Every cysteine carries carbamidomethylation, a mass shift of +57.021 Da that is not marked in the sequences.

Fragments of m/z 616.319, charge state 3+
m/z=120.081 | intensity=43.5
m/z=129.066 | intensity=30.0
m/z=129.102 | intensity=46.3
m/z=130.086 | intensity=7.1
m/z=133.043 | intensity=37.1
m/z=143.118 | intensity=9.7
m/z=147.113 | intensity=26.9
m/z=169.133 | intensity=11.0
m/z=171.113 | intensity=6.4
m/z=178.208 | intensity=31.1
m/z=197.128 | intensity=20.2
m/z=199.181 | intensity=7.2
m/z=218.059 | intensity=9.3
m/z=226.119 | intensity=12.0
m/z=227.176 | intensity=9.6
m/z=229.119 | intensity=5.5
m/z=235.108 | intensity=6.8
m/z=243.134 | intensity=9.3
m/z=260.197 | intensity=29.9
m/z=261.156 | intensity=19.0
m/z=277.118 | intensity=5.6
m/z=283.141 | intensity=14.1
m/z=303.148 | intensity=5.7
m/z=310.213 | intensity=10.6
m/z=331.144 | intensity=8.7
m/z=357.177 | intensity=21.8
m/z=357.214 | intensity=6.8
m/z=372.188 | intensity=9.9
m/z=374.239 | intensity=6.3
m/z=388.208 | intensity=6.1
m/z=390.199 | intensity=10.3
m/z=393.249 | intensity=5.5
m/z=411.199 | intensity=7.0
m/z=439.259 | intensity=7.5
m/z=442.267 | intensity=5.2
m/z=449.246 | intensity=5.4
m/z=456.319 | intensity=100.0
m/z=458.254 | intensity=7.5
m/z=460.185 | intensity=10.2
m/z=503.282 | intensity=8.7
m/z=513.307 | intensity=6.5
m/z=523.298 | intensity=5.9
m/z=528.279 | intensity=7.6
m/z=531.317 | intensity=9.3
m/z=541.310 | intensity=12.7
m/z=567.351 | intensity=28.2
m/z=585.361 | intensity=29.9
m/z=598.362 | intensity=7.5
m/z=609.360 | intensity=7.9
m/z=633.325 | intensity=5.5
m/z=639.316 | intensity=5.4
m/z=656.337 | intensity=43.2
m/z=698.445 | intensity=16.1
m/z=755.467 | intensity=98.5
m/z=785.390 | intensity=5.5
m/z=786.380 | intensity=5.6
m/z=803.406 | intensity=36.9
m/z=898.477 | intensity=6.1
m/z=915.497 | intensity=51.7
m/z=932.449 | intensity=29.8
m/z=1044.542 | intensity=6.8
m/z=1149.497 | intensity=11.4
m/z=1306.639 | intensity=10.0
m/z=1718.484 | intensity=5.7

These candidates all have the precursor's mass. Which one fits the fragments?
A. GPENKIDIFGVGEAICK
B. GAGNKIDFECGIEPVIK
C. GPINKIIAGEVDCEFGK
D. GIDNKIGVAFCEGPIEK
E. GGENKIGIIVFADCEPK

Select B (GAGNKIDFECGIEPVIK). Compare the matched b and y ions: 1 for A, 16 for B, 1 for C, 4 for D and 2 for E.

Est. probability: 0.99
Assignments: 147.113 -> y1 | 260.197 -> y2 | 456.319 -> y4 | 585.361 -> y5 | 698.445 -> y6 | 755.467 -> y7 | 915.497 -> y8 | 458.254 -> y8²⁺ | 1044.542 -> y9 | 1306.639 -> y11 | 129.066 -> b2 | 541.310 -> b6 | 656.337 -> b7 | 803.406 -> b8 | 932.449 -> b9 | 1149.497 -> b11 | 129.102 -> y1-H2O | 130.086 -> y1-NH3 | 567.351 -> y5-H2O | 898.477 -> y8-NH3 | 449.246 -> y8-H2O²⁺ | 411.199 -> b5-NH3 | 523.298 -> b6-H2O | 639.316 -> b7-NH3 | 785.390 -> b8-H2O | 786.380 -> b8-NH3 | 513.307 -> a6 | 143.118 -> internal-GI-CO | 169.133 -> internal-PV-CO | 171.113 -> internal-GI | 197.128 -> internal-PV | 218.059 -> internal-CG | 229.119 -> internal-ID | 243.134 -> internal-IE | 277.118 -> internal-FE | 310.213 -> internal-PVI | 331.144 -> internal-CGI | 357.214 -> internal-KID | 439.259 -> internal-IEPV | 460.185 -> internal-ECGI | 120.081 -> imm(F) | 133.043 -> imm(C(cam))